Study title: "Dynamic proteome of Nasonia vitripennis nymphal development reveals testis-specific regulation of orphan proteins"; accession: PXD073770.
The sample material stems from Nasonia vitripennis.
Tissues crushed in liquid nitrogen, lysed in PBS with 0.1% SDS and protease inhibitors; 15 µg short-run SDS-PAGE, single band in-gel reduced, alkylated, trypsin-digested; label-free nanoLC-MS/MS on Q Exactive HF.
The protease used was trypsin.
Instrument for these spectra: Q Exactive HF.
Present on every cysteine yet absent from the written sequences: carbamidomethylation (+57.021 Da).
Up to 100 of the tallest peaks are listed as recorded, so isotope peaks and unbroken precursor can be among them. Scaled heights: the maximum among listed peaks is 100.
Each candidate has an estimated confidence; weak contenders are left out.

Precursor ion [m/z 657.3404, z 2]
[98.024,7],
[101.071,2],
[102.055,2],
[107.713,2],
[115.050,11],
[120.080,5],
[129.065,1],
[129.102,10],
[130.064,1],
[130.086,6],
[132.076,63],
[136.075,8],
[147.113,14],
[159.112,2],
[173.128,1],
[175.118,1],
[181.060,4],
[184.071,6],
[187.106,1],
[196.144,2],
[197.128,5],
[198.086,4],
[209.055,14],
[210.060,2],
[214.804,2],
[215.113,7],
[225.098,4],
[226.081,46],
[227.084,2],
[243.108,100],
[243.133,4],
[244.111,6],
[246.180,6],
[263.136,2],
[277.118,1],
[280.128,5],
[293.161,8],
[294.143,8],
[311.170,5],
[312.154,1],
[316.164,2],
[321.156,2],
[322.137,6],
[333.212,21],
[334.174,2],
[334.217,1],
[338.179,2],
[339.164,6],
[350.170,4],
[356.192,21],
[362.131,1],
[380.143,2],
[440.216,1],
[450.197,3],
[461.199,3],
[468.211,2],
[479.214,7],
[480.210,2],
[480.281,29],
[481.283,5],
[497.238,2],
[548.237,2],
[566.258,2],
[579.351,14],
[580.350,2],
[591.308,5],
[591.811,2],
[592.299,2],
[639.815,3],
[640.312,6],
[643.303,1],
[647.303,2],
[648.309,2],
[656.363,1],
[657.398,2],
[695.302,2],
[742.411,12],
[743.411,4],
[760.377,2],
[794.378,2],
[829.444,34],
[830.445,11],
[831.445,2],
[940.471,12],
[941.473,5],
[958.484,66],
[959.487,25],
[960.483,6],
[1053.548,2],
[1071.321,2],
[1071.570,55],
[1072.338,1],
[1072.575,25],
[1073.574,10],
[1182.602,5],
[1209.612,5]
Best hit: NQIESYVFSVK, 0.99
Elemental formula: C60H92N14O19
Calculated mass: 1312.6663 Da
Precursor mass error: -0.1 ppm
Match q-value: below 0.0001
Measured neutral mass: 1312.666 Da
Stretches of unproven order: N1-Q2
Ions assigned: 101.071 immonium Q | 102.055 immonium E | 120.080 immonium F | 129.102 y1-H2O | 130.086 y1-NH3 | 136.075 immonium Y | 147.113 y1 | 159.112 internal SV-CO | 187.106 internal SV | 215.113 a2 | 225.098 b2-H2O | 226.081 b2-NH3 | 227.084 b2-NH3 isotope | 243.108 b2 | 243.133 internal IE | 244.111 b2 isotope | 246.180 y2 | 263.136 internal YV | 316.164 internal VFS-H2O | 333.212 y3 | 334.174 internal VFS | 334.217 y3 isotope | 338.179 b3-H2O | 339.164 b3-NH3 | 350.170 internal SYV | 356.192 b3 | 362.131 internal ESY-H2O | 380.143 internal ESY | 468.211 b4-NH3 | 479.214 internal ESYV | 480.281 y4 | 481.283 y4 isotope | 497.238 internal SYVF | 579.351 y5 | 580.350 y5 isotope | 591.308 y10-H2O++ | 591.811 y10-H2O++ isotope | 742.411 y6 | 743.411 y6 isotope | 829.444 y7 | 830.445 y7 isotope | 831.445 y7 2nd isotope | 940.471 y8-H2O | 941.473 y8-H2O isotope | 958.484 y8 | 959.487 y8 isotope | 960.483 y8 2nd isotope | 1071.570 y9 | 1072.575 y9 isotope | 1073.574 y9 2nd isotope | 1182.602 y10-NH3